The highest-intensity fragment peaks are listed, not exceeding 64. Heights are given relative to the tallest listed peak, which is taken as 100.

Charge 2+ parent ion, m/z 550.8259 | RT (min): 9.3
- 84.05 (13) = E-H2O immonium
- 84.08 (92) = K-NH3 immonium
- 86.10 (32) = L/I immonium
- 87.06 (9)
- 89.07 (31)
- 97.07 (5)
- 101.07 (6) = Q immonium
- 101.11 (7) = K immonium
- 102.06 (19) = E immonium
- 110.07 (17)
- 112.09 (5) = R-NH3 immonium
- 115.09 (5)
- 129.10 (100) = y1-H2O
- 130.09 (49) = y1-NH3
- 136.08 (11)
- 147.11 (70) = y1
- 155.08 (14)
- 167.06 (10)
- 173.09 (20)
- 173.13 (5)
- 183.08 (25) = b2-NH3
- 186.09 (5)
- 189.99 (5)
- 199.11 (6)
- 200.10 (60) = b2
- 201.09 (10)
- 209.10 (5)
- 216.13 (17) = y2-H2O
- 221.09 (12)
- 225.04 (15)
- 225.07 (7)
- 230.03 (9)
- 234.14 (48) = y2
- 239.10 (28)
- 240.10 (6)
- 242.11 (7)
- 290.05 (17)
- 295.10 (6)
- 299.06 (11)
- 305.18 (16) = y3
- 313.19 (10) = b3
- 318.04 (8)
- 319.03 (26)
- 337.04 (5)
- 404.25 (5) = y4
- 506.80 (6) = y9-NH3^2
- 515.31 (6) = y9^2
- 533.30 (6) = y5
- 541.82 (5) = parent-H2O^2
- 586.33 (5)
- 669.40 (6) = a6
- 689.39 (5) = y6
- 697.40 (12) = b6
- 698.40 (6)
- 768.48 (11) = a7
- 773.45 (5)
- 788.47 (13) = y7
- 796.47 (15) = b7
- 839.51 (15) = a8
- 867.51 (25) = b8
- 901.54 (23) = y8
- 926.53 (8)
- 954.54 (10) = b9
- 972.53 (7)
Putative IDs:
* AQLVREVASK	0.99
Molecular formula: C47H85N15O15; Precursor mass error: +2.1 ppm; Share of listed intensity explained: 68%; Bond coverage: 9 of 9; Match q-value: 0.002; Protein match: Chaperonin GroEL (groEL, A0A0K2G9S5); Species: Nitrospira moscoviensis; Precursor neutral mass: 1099.637 Da; Cleavage: one end was not made by the enzyme

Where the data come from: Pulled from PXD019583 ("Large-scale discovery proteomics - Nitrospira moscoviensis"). The material is from Nitrospira moscoviensis. Recorded for this sample: strain: M-1; genome: NZ_CP011801.1; material: cells; medium: NOB mineral salts medium with nitrite; setting: membrane bioreactor, steady state; extract: membrane protein fraction (DDM solubilised). Protease: trypsin. The instrument used was Q Exactive.